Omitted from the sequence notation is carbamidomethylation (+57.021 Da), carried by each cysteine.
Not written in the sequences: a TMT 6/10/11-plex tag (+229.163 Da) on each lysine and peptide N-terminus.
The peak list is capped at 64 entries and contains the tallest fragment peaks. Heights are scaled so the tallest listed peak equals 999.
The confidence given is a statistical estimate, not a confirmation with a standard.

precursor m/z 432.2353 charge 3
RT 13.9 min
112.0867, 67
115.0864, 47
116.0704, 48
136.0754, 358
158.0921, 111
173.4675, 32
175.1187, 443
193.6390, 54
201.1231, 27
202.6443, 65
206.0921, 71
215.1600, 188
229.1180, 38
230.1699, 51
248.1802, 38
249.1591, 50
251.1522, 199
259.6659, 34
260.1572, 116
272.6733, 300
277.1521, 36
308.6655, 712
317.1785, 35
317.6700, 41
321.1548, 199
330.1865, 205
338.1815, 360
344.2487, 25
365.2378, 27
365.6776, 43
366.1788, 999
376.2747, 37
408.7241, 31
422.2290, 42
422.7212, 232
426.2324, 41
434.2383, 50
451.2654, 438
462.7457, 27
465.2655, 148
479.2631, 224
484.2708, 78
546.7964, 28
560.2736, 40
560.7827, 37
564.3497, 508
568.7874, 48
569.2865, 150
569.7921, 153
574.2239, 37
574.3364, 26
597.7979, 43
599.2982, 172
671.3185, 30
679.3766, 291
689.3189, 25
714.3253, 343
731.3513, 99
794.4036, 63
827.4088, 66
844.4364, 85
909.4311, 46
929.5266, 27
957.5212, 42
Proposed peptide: RDDDLLYR
How sure: 0.99
Chemical formula: C53[13C]4H92N15[15N]O18 | Monoisotopic mass: 1293.6880 Da | Explained intensity: 75% | Backbone bonds with an ion: 7 of 7 | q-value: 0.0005 | From protein: Mitochondrial protein import protein mas5-like protein (CTHT_0067190, G0SGQ5) | Position in protein: 270-277 | Precursor neutral mass: 1293.684 Da
Peaks accounted for: 175.12 is y_1 | 338.18 is y_2 | 451.27 is y_3 | 564.35 is y_4 | 679.38 is y_5 | 794.40 is y_6 | 909.43 is y_7 | 193.64 is b_1++ | 251.15 is b_2++ | 308.67 is b_3++ | 731.35 is b_4 | 366.18 is b_4++ | 844.44 is b_5 | 422.72 is b_5++ | 957.52 is b_6 | 479.26 is b_6++ | 158.09 is y_1-NH3 | 321.15 is y_2-NH3 | 434.24 is y_3-NH3 | 484.27 is b_2-NH3 | 599.30 is b_3-NH3 | 714.33 is b_4-NH3 | 827.41 is b_5-NH3 | 929.53 is a_6 | 426.23 is prec-H2O+++ | 201.12 is internal-DL-CO | 229.12 is internal-DL | 249.16 is internal-LY-CO | 277.15 is internal-LY | 112.09 is imm. R-NH3 | 136.08 is imm. Y | 230.17 is cleaved tag

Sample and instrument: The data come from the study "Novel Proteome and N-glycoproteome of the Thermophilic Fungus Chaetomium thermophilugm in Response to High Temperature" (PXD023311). Taxonomy: Thermochaetoides thermophila. Recorded for this sample: strain: CGMCC 3.17990; material: mycelium; medium: CCM medium; time: 3 days growth; temperature: 30, 50 and 55 °C mixed in one TMT set; fraction: 5. Enzyme: trypsin. Instrument and fragmentation method: Q Exactive Plus, HCD.